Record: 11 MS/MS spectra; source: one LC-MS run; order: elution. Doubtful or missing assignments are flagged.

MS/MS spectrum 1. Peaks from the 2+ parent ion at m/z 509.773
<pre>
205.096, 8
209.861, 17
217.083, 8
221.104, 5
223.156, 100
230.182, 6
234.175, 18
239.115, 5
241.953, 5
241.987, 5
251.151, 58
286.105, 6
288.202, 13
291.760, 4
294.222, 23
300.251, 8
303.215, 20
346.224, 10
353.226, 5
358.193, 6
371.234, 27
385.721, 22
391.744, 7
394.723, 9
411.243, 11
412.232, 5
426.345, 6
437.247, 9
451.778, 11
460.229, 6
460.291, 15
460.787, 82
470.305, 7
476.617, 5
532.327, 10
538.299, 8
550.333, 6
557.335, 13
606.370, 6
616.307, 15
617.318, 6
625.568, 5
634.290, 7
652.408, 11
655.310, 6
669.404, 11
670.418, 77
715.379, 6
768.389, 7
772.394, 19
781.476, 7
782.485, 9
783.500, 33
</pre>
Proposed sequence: HILSVHT(+79.97)K(+4.03)
Confidence: 0.50
Also possible: HIISVHT(+79.97)K(+4.03) [0.50]
Neutral mass: 1017.531 Da
Fragment ions, taking the likeliest candidate:
a2 223.156
parent-H3PO4 2+ 460.787
y6-H3PO4 670.418
b2 251.151
y7-H3PO4 783.500
y3-H3PO4 371.234
b7-H3PO4 2+ 385.721
y2-H3PO4 234.175
y5-H3PO4 557.335
b5-H2O 532.327
b3-H2O 346.224
internal LSVH 437.247
y4-H3PO4 470.305
y6 768.389
b5 550.333
y5 655.310

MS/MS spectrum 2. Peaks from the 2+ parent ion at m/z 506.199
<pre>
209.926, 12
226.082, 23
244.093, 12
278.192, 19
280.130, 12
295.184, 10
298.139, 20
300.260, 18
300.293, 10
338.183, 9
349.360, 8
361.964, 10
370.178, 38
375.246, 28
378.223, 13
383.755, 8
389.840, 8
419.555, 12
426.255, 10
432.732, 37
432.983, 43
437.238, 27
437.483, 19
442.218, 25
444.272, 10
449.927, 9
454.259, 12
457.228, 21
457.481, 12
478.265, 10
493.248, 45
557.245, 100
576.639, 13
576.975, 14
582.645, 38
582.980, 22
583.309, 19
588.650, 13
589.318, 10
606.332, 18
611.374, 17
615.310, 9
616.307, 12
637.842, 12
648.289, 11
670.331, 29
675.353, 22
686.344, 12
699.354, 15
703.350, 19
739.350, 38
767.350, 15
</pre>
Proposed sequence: SSS(+79.97)LDM(+15.99)NR(+6.02)
Confidence: 0.90
Calculated mass: 1010.3836 Da; Neutral mass: 1010.383 Da
Fragment ions:
y4 557.245
y4-CH4SO 493.248
y6-H3PO4 2+ 370.178
y6-H3PO4 739.350
y5 670.331
y3 442.218
y5-CH4SO 606.332
b3-H3PO4 244.093
y2 295.184

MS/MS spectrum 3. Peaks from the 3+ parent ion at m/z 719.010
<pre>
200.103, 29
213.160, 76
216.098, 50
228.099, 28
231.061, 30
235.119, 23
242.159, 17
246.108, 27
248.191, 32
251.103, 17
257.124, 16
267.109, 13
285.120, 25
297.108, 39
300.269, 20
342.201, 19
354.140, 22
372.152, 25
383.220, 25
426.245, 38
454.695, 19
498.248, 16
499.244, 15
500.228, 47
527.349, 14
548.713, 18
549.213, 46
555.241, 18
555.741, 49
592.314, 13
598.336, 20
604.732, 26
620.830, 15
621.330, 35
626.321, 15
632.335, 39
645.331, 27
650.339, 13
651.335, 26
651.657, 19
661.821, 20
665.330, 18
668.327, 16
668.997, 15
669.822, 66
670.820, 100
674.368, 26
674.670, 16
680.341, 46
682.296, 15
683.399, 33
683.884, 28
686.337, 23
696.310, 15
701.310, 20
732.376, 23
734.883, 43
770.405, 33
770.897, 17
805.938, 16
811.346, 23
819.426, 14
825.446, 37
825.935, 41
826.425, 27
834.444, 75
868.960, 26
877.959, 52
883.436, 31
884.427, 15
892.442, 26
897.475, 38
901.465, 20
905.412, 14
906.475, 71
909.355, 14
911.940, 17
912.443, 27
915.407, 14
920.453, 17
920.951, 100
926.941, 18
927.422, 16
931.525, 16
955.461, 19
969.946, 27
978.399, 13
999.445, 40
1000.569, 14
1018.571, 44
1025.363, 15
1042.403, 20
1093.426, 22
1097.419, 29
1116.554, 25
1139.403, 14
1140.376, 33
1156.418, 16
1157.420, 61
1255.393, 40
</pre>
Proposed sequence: SGTGSGGSTPHISGPGPGR(+6.02)PS(+79.97)SK(+4.03)
Confidence: 0.45
Also possible: SGTGSGGSTPHISGPGPGR(+6.02)PSS(+79.97)K(+4.03) [0.45]
Neutral mass: 2154.008 Da
Fragment ions, taking the likeliest candidate:
y18-H3PO4 2+ 834.444
y20-H3PO4 2+ 906.475
y19-H3PO4 2+ 877.959
y11-H3PO4 1018.571
y18 2+ 883.436
b3-H2O 228.099
y16 2+ 826.425
b3 246.108
b5-H2O 372.152
b4-H2O 285.120
y11 1116.554
y14 2+ 732.376
b11-H2O 2+ 454.695
y20 2+ 955.461
y19 2+ 926.941
y17-H3PO4 2+ 805.938
y10-H3PO4 931.525

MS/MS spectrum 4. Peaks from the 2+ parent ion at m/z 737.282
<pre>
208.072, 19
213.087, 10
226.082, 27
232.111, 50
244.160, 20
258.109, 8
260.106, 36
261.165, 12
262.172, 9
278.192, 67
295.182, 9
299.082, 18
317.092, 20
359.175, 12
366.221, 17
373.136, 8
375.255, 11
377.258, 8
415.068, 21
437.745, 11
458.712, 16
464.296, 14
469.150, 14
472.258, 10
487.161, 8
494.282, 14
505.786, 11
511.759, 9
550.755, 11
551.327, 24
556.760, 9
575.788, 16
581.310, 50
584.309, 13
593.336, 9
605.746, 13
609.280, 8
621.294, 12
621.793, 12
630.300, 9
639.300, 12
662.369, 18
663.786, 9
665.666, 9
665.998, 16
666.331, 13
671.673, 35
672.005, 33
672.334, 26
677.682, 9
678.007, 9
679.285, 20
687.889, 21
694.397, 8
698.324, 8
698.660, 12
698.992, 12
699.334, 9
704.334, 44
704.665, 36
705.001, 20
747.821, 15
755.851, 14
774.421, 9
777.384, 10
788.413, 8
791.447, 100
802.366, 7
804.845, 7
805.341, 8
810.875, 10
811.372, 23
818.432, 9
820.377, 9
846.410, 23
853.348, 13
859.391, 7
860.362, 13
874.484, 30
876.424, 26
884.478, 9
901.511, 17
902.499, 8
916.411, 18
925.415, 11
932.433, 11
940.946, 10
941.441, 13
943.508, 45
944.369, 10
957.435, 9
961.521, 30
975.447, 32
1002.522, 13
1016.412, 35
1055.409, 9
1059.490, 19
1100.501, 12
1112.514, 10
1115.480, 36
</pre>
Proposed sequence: SS(+79.97)C(+57.02)ST(+79.97)PLSQANR(+6.02)
Confidence: 0.55
Also possible: S(+79.97)SC(+57.02)ST(+79.97)PLSQANR(+6.02) [0.40]
Neutral mass: 1472.549 Da
Fragment ions, taking the likeliest candidate:
y7 791.447
y5 581.310
y9-H3PO4 961.521
y8-H3PO4 874.484
b3 415.068
b3-H3PO4 317.092
y9 1059.490
y3 366.221
y4 494.282
y8-H3PO4 2+ 437.745
y7-NH3 774.421
y2 295.182
y6 694.397

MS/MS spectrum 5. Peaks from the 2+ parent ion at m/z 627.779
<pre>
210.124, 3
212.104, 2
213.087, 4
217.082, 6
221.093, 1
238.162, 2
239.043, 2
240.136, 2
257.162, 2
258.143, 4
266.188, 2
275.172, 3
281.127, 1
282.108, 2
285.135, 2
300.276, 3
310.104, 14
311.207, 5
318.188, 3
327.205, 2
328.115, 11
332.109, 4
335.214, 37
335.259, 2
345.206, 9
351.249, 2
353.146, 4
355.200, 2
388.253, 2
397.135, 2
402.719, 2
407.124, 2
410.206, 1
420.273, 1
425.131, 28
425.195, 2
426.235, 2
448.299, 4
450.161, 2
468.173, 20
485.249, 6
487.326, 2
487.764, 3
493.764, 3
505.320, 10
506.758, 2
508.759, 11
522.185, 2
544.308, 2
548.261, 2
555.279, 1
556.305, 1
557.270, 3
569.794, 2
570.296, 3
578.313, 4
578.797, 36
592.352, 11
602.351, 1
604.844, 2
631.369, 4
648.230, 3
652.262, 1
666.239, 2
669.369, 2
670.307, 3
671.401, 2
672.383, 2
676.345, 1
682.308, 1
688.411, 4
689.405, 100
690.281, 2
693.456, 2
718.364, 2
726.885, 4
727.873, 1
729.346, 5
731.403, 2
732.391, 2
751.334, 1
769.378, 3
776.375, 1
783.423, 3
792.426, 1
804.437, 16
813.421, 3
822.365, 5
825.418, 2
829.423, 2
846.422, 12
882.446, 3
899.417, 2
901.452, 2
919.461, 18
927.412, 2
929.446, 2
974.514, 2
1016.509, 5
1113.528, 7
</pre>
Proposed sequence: AS(+79.97)PDDPSGLPGR(+6.02)
Confidence: 0.99
Calculated mass: 1253.5385 Da; Neutral mass: 1253.543 Da
Fragment ions:
y7 689.405
y3 335.214
b5-H3PO4 468.173
y9 919.461
y8 804.437
y6 592.352
internal PDD 328.115
y10 2+ 508.759
y5 505.320
y7 2+ 345.206
y10 1016.509
b9-H3PO4 822.365
b4-H3PO4 353.146
internal PD 213.087
internal SGL 258.143
y4 448.299
y3-NH3 318.188
b2 239.043
y8 2+ 402.719
internal SGL-H2O 240.136
y7-NH3 672.383
y2 238.162
y9-H2O 901.452
internal PSGL 355.200
b7-H3PO4 652.262

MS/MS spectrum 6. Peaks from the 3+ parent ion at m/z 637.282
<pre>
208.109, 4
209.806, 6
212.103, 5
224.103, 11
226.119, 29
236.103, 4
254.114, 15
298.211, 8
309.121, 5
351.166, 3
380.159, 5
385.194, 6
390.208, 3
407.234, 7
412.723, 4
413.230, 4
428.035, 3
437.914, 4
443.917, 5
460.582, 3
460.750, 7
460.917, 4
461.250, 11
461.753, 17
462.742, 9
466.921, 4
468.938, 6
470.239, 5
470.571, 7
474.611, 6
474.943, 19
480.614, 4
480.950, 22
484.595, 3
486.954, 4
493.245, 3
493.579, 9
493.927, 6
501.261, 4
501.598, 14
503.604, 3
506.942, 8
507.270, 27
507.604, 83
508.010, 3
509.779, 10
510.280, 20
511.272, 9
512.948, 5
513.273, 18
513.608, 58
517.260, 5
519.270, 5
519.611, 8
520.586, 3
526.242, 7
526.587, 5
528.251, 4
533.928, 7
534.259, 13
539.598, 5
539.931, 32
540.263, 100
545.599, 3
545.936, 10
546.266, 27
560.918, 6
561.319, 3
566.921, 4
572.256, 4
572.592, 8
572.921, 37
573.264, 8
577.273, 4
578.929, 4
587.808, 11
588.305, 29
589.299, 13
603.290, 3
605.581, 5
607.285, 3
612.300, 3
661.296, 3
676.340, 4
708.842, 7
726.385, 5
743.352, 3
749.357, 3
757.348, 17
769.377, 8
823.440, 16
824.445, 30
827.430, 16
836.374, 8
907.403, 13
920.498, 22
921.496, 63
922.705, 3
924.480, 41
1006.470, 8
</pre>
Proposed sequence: ASAPS(+79.97)PNAQVAC(+57.02)DHC(+57.02)LK(+4.03)
Confidence: 0.80
Also possible: AS(+79.97)APSPNAQVAC(+57.02)DHC(+57.02)LK(+4.03) [0.05]
Neutral mass: 1908.824 Da
Fragment ions, taking the likeliest candidate:
y7 907.403
y8 1006.470
y6 836.374
y3-NH3 407.234
y12 2+ 708.842
b3-H2O 212.103
y5 676.340
y4 561.319
y10 2+ 603.290
b6-H3PO4 493.245
b7-H3PO4 607.285
y13-H3PO4 2+ 743.352

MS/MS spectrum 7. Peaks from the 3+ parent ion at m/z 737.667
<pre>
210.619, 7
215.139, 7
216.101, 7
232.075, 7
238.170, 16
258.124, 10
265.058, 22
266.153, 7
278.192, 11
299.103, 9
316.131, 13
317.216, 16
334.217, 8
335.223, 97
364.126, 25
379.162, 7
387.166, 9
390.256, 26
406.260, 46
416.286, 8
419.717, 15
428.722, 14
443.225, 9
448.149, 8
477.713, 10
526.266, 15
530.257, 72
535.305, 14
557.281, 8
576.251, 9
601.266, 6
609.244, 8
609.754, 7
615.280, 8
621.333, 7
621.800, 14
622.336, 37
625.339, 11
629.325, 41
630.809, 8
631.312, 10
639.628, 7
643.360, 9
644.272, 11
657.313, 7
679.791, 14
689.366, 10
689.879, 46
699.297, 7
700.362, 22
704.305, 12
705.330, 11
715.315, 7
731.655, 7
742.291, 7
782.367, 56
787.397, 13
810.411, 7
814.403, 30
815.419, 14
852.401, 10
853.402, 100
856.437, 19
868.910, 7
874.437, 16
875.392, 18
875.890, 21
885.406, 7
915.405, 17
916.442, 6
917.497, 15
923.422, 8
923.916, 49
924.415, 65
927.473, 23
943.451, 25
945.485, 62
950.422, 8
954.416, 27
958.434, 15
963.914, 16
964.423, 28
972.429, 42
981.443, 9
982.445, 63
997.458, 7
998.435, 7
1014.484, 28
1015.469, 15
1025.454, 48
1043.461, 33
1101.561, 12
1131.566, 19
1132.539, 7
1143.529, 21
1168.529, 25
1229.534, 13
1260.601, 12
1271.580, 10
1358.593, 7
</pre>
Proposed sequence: AGVR(+6.02)PS(+79.97)SSGSAWEAC(+57.02)SEAPSK(+4.03)
Confidence: 0.40
Also possible: AGVR(+6.02)PSS(+79.97)SGSAWEAC(+57.02)SEAPSK(+4.03) [0.35]; AGVR(+6.02)PSSS(+79.97)GSAWEAC(+57.02)SEAPSK(+4.03) [0.25]
Neutral mass: 2209.979 Da
Fragment ions, taking the likeliest candidate:
y8 853.402
y3 335.223
y9 982.445
b11-H3PO4 945.485
y7 782.367
b11-H2O 1025.454
y4 406.260
b10 972.429
y6 622.336
b11 1043.461
b10-H2O 954.416
b4 390.256
y10 1168.529
y18-H3PO4 2+ 943.451
internal PS(+79.97) 265.058
b12-H3PO4 1131.566
b10-H3PO4 874.437
y2 238.170
y3-H2O 317.216
a11 1015.469
b13 2+ 679.791
y5 535.305
internal WE 316.131
b12 1229.534
b13-H3PO4 1260.601
b13-H3PO4 2+ 13C 631.312
internal AW 258.124
b10-H2O 2+ 477.713
internal AWE 387.166
y10-NH3 2+ 576.251
b7-H3PO4 643.360
b13-H3PO4 2+ 630.809
b12 2+ 615.280
internal EAC(+57.02)S 448.149
b14 2+ 715.315
parent-H2O 3+ 731.655
internal AC(+57.02) 232.075
b13 1358.593

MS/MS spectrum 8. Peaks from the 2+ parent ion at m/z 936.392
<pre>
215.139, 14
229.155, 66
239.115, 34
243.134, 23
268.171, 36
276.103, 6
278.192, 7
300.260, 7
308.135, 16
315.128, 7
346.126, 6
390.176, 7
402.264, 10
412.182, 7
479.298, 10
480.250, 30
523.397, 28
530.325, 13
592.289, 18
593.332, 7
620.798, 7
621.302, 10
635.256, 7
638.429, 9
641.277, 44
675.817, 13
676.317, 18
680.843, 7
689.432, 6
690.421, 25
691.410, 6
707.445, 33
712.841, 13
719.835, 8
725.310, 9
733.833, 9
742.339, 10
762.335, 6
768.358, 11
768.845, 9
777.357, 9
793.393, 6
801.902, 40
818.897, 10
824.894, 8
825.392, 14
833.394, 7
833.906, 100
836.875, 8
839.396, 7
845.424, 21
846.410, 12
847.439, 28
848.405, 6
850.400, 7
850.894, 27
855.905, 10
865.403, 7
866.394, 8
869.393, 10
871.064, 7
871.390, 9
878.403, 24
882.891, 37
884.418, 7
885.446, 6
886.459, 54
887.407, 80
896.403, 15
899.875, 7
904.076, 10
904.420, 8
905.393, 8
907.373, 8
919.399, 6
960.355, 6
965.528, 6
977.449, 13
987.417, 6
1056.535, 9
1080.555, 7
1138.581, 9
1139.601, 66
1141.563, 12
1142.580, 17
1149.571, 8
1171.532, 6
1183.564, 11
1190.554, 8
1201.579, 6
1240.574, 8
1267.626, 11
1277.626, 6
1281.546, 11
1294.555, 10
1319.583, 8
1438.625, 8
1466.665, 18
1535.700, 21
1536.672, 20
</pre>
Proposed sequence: THS(+79.97)FENVSC(+57.02)HLPDSR(+6.02)
Confidence: 0.90
Also possible: T(+79.97)HSFENVSC(+57.02)HLPDSR(+6.02) [0.10]
Calculated mass: 1870.7765 Da; Neutral mass: 1870.769 Da
Fragment ions, taking the likeliest candidate:
parent-H3PO4 2+ 887.407
y2 268.171
b2 239.115
y4 480.250
y13-H3PO4 1535.700
y12 1466.665
b3-H3PO4 308.135
y8 977.449
y13-H3PO4 2+ 768.358
b11-H3PO4 1294.555
y12 2+ 733.833
y14-H3PO4 2+ 836.875
y10 1190.554
y11 1319.583
y5 593.332

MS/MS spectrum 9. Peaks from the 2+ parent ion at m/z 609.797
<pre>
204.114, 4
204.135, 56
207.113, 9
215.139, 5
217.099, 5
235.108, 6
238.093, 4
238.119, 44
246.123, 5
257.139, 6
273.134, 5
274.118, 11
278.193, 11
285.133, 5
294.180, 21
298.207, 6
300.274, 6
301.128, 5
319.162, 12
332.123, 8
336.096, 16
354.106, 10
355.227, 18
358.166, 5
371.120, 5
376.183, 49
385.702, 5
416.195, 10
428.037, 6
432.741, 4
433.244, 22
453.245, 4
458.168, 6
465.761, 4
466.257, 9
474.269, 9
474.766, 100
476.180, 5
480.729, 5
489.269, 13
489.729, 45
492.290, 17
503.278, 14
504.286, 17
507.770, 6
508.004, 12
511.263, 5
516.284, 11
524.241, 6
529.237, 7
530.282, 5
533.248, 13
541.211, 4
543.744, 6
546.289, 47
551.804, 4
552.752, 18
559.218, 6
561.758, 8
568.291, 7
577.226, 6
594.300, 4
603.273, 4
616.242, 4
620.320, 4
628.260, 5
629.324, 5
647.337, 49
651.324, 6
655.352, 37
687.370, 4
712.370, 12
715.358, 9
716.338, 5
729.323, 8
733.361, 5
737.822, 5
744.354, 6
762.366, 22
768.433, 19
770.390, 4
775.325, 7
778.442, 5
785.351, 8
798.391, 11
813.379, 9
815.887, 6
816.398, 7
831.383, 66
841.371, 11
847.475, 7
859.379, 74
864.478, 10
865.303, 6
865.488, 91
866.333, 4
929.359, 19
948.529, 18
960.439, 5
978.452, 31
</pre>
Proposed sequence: ATT(+79.97)PLYHGFK(+4.03)
Confidence: 0.98
Calculated mass: 1217.5784 Da; Neutral mass: 1217.579 Da
Fragment ions:
y8-H3PO4 2+ 474.766
y7 865.488
y5 655.352
y7 2+ 433.244
y6 768.433
y3 355.227
y8-H3PO4 948.529
y4 492.290
b3-H2O 336.096
b3 354.106
internal PLYHGF 715.358
internal PLYHG 568.291
y2 298.207
b6-H3PO4 629.324

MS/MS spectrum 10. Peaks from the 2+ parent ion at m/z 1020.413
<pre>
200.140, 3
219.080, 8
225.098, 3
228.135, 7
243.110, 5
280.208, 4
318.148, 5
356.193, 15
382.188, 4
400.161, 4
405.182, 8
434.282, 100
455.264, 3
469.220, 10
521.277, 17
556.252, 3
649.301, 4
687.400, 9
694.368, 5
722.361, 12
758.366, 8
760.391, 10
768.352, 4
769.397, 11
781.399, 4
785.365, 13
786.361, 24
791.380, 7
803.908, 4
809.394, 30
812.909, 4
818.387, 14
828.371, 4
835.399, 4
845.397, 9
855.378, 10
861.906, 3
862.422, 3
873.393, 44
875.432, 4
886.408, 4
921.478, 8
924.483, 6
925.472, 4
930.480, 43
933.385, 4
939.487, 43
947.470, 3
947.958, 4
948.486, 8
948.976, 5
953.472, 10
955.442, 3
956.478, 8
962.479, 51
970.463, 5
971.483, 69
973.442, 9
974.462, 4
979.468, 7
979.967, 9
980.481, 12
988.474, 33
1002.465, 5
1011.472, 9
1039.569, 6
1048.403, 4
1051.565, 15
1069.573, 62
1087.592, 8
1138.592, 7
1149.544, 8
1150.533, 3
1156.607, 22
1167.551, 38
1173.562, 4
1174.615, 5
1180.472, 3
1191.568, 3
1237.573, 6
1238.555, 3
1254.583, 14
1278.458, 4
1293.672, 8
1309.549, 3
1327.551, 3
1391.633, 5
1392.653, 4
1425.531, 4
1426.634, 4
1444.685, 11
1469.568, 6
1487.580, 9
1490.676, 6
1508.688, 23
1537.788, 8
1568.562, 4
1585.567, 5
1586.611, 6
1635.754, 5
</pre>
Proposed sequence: LNQVC(+57.02)FDDDGTSS(+79.97)PQDR(+6.02)
Confidence: 0.45
Also possible: LNQVC(+57.02)FDDDGTS(+79.97)SPQDR(+6.02) [0.15]; LNQVC(+57.02)FDDDGT(+79.97)SSPQDR(+6.02) [0.05]
Neutral mass: 2038.811 Da
Fragment ions, taking the likeliest candidate:
y4 521.277
b3 356.193
y13-H3PO4 1487.580
b2 228.135
y13 1585.567
y8-H3PO4 835.399
y8 933.385
y12 1425.531
y9 1048.403
y11 1278.458
y12-H3PO4 1327.551
y11-H3PO4 1180.472
a2 200.140
b4 455.264

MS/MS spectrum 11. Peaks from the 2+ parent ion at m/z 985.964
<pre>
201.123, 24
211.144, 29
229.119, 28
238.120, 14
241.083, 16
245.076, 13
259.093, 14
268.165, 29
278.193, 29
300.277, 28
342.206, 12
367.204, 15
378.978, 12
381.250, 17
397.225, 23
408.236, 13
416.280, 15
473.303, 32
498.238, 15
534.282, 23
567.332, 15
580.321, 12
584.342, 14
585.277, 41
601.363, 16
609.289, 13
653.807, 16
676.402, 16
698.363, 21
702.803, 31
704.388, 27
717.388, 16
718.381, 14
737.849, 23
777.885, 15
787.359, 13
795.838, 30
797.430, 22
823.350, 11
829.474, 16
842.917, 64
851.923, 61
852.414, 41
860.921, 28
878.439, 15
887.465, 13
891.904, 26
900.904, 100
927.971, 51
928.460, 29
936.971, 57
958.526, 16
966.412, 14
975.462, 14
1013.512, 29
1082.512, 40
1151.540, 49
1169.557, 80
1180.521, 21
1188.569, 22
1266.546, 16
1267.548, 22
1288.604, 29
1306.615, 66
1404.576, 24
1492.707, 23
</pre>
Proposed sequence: VAPLWHSS(+79.97)SEVISMADR(+6.02)
Confidence: 0.75
Also possible: VAPLWHSSS(+79.97)EVISMADR(+6.02) [0.20]
Neutral mass: 1969.913 Da
Fragment ions, taking the likeliest candidate:
y15 2+ 900.904
y11-H3PO4 1169.557
y12-H3PO4 1306.615
y15-H3PO4 2+ 851.923
parent-H3PO4 2+ 936.971
y5 585.277
y10-H3PO4 1082.512
y12 2+ 702.803
y13 2+ 795.838
internal PL 211.144
y9 1013.512
b3 268.165
internal EV 229.119
b6 704.388
y15-H2O 2+ 891.904
internal IS 201.123
y12 1404.576
y13-H3PO4 1492.707
internal PLW 397.225
internal PLWH 534.282
y11 1267.548
y7 797.430
y6 698.363
y10 1180.521
b4 381.250
y12-H3PO4 2+ 653.807
b5 567.332
y3 367.204
y4 498.238
internal EVI 342.206

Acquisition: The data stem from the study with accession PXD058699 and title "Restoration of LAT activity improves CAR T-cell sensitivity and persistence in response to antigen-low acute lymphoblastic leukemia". Biological source: Homo sapiens. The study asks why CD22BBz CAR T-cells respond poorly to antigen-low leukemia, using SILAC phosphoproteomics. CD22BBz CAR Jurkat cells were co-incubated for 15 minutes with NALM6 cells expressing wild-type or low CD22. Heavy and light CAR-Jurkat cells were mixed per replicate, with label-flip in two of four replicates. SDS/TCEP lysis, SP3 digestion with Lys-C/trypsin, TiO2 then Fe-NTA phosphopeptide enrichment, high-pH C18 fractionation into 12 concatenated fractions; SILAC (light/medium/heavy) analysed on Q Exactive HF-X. Experimental condition: strain: Jurkat (CD22BBz CAR clone) co-incubated with NALM6; material: cells; time: 15 min co-incubation; extract: phosphopeptides (TiO2 and Fe-NTA enrichment); fraction: high pH fraction 5. Protease: trypsin. The instrument was Q Exactive HF-X, and the fragmentation method was HCD.